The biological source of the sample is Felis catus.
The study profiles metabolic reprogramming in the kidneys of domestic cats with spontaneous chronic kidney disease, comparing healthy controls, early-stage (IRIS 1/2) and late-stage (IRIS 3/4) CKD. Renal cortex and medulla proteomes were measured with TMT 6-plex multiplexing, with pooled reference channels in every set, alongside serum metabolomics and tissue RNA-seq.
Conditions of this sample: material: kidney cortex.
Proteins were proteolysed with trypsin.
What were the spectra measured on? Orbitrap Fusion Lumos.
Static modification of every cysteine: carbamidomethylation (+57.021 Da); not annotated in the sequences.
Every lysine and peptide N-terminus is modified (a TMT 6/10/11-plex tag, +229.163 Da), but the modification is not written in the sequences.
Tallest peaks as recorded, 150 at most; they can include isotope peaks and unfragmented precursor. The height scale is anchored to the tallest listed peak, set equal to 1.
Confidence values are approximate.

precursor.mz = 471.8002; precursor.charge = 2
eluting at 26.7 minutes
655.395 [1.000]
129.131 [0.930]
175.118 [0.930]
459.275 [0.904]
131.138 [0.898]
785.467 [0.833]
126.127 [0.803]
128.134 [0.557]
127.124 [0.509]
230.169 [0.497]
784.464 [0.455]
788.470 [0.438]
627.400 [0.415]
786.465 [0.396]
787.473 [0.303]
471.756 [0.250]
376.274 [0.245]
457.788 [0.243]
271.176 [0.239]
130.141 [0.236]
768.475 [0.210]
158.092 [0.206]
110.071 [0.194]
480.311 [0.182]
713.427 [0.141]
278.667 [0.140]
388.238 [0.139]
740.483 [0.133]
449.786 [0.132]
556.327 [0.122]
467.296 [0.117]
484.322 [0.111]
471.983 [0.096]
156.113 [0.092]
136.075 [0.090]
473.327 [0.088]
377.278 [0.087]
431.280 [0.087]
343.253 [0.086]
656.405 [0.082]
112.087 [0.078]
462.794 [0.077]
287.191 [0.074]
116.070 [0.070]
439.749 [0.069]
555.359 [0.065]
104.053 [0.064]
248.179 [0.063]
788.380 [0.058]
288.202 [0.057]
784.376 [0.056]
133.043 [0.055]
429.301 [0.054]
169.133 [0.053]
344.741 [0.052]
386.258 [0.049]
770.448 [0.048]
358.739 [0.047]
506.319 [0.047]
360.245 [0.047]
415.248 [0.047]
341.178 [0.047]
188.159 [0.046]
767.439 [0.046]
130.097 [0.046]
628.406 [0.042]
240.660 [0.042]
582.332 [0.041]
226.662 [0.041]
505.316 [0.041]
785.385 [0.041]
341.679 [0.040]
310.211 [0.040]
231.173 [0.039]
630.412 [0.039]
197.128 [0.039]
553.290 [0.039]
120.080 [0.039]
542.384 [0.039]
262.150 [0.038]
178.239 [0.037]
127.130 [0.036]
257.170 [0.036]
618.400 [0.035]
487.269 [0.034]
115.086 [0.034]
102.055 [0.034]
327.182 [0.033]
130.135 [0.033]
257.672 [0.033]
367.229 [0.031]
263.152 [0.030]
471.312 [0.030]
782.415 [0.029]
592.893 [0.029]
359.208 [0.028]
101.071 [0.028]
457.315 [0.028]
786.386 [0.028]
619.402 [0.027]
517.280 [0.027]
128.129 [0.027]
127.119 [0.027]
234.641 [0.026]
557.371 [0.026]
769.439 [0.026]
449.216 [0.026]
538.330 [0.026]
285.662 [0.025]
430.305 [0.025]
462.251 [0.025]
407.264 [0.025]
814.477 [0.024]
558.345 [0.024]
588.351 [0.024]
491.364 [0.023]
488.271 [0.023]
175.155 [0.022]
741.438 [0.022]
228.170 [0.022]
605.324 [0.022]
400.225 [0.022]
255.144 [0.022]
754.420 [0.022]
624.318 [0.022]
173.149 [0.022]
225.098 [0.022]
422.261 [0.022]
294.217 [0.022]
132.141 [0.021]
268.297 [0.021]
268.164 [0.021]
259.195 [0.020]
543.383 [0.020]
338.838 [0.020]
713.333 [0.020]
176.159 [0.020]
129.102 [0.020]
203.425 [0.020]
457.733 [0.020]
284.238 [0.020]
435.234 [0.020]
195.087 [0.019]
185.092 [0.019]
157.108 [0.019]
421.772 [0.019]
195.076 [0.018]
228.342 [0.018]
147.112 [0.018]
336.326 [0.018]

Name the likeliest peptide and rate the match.
GTAPVLR
How sure: 98%

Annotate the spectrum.
b5 (655.395), tag reporter (129.131), y1 (175.118), b3 (459.275), tag reporter (131.138), tag reporter (126.127), tag reporter (128.134), tag reporter (127.124), cleaved tag (230.169), a5 (627.400), y2-NH3 (271.176), tag reporter (130.141), b6 (768.475), y1-NH3 (158.092), b2 (388.238), a6 (740.483), b4 (556.327), y4-NH3 (467.296), y4 (484.322), a3 (431.280), imm(R-NH3) (112.087), precursor-H2O(2+) (462.794), b1 (287.191), y5 (555.359), y2 (288.202), a2 (360.245), a5 13C (628.406), int PVL (310.211), cleaved tag 13C (231.173), tag reporter (127.130), tag reporter (130.135), tag reporter (128.129), tag reporter (127.119), y5-NH3 (538.330), tag reporter 13C (132.141), int APV (268.164), a1 (259.195), y1-H2O (157.108)

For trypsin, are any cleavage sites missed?
No site was missed.

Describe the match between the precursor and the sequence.
The mass error is -0.3 ppm, as the calculated m/z is 471.8003.

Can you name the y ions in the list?
y1, y2, y4 and y5.

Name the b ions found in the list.
b1, b2, b3, b4, b5 and b6.